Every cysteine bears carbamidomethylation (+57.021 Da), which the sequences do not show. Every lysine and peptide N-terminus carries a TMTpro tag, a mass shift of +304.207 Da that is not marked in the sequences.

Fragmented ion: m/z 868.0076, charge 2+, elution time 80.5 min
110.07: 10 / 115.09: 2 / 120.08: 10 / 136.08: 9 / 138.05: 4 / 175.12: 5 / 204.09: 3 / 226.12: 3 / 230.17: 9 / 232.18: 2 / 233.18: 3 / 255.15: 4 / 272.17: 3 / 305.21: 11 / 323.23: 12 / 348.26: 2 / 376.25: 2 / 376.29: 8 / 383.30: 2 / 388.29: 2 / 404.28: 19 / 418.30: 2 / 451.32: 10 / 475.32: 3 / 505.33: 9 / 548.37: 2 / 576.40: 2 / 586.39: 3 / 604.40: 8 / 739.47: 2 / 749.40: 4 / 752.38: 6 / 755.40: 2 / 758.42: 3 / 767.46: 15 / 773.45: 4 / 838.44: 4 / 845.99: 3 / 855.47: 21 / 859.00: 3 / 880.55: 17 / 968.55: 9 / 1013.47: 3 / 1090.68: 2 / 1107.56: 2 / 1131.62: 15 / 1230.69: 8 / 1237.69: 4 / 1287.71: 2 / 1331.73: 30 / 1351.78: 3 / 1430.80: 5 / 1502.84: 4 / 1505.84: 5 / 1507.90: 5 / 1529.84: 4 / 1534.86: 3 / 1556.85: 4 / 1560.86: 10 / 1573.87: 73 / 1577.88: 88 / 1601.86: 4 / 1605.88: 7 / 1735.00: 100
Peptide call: VTVYLPLATNSPR
P(correct): 0.99
PTMs: only the fixed ones; Formula: C73[13C]7H132N18[15N]2O22; Mass error: +0.3 ppm; Intensity explained: 48%; Bonds covered: 9 of 12; Organism: Rattus norvegicus; Neutral mass: 1734.001 Da; Residues whose order the peaks leave open: A8-S11
Peak labels: 175.12 (y1), 272.17 (y2), 758.42 (y7), 855.47 (y8), 968.55 (y9), 1131.62 (y10), 1230.69 (y11), 1331.73 (y12), 404.28 (b1), 505.33 (b2), 604.40 (b3), 767.46 (b4), 880.55 (b5), 1090.68 (b7), 255.15 (y2-NH3), 838.44 (y8-NH3), 586.39 (b3-H2O), 376.29 (a1), 576.40 (a3), 739.47 (a4), 859.00 (precursor-H2O++), 1735.00 (precursor), 136.08 (imm Y), 305.21 (cleaved tag)

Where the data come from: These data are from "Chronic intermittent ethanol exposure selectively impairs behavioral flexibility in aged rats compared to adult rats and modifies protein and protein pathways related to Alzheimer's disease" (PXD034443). Sample origin: Rattus norvegicus. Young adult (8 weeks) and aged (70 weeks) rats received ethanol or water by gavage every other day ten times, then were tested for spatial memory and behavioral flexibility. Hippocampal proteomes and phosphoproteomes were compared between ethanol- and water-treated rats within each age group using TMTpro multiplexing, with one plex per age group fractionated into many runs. Sample details: material: hippocampus; time: young adult (8 weeks old at start); tmt mix: ethanol gavage and water gavage rats; fraction: 19. Digestion: trypsin. Instrument of acquisition: Q Exactive HF.